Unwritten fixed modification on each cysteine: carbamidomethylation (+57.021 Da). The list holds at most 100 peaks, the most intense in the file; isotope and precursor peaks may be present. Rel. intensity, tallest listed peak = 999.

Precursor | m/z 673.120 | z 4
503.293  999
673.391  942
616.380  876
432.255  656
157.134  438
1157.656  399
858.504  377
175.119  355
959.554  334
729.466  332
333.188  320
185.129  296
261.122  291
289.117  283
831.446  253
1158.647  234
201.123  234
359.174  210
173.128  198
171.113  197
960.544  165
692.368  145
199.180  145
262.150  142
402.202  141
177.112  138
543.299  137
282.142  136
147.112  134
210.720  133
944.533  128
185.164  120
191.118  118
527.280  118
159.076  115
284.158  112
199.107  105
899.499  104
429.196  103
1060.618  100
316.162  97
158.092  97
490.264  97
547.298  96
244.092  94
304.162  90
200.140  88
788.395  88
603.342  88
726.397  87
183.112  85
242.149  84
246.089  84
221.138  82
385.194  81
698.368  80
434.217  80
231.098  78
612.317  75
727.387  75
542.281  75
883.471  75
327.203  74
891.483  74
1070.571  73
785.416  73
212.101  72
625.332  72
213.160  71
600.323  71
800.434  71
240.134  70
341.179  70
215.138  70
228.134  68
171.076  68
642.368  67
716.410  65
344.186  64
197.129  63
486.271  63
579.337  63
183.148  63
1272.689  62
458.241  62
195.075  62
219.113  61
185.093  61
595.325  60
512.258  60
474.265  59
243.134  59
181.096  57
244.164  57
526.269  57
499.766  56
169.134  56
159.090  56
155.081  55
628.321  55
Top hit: AIMNLVTGVTSLAFNPTTEILAVASR, high
Explained intensity: 60%
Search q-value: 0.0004
Neutral mass: 2688.451 Da
Residues whose order the peaks leave open: A1-I2, M3-L5, T7-G8, T10-N15
Peaks accounted for:
* 157.134 = a2
* 158.092 = y1-NH3
* 159.076 = internal TG
* 171.113 = internal AV
* 173.128 = internal VT-CO
* 175.119 = y1
* 181.096 = internal PT-H2O
* 183.112 = internal VT-H2O
* 185.129 = b2
* 185.164 = internal LV-CO
* 191.118 = internal AF-CO
* 199.107 = internal PT
* 200.140 = internal NL-CO
* 201.123 = internal VT
* 212.101 = internal NP
* 213.160 = internal LV
* 215.138 = internal EI-CO
* 219.113 = internal AF
* 228.134 = internal NL
* 231.098 = internal TE
* 242.149 = internal AVA
* 243.134 = internal EI
* 246.089 = internal MN
* 262.150 = y2
* 316.162 = y3-NH3
* 327.203 = internal NLV
* 333.188 = y3
* 359.174 = internal IMN
* 429.196 = internal PTTE
* 432.255 = y4
* 458.241 = internal MNLV
* 486.271 = y5-NH3
* 503.293 = y5
* 526.269 = b5-NH3
* 542.281 = internal PTTEI
* 543.299 = b5
* 579.337 = y11 2+
* 616.380 = y6
* 625.332 = b6-NH3
* 642.368 = b6
* 726.397 = b7-NH3
* 729.466 = y7
* 800.434 = b8
* 858.504 = y8
* 899.499 = b9
* 959.554 = y9
* 1060.618 = y10
* 1070.571 = b11-NH3
* 1157.656 = y11

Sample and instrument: Organism(s): Cricetulus griseus. The sample: strain: CHO cells; material: cells; extract: membrane fraction. The protein sample was treated with trypsin for digestion. Acquisition was done on Q Exactive HF. Where isotope peaks gave a fragment's charge, it was converted to its singly charged m/z.